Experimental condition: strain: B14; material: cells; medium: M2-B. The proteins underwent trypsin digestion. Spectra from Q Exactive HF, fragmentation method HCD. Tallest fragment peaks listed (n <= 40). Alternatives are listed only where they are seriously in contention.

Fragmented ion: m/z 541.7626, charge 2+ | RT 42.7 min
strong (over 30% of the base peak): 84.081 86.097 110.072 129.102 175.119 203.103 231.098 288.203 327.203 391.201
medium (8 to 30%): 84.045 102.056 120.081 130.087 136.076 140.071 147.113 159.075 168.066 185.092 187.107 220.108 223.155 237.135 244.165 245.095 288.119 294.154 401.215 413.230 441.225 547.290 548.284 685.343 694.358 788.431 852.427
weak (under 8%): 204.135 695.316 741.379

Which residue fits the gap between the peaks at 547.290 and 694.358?
Spacing 147.068 -> phenylalanine (F), residue mass 147.068.

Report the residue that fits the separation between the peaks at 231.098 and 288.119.
Difference 57.021, in line with glycine (G) (residue mass 57.021).

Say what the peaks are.
- 147.11: y1
- 391.20: y3
- 547.29: y5
- 694.36: y6
- 852.43: y8
- 231.10: b2
- 288.12: b3
- 129.10: y1-18
- 130.09: y1-17
- 327.20: y3-64
- 788.43: y8-64
- 203.10: a2
- 401.22: internal FGVP
- 84.05: Imm-E-18
- 84.08: Imm-K-17
- 102.06: Imm-E
- 120.08: Imm-F

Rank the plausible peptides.
  TEGTFGVPM(ox)K (confidence 0.99)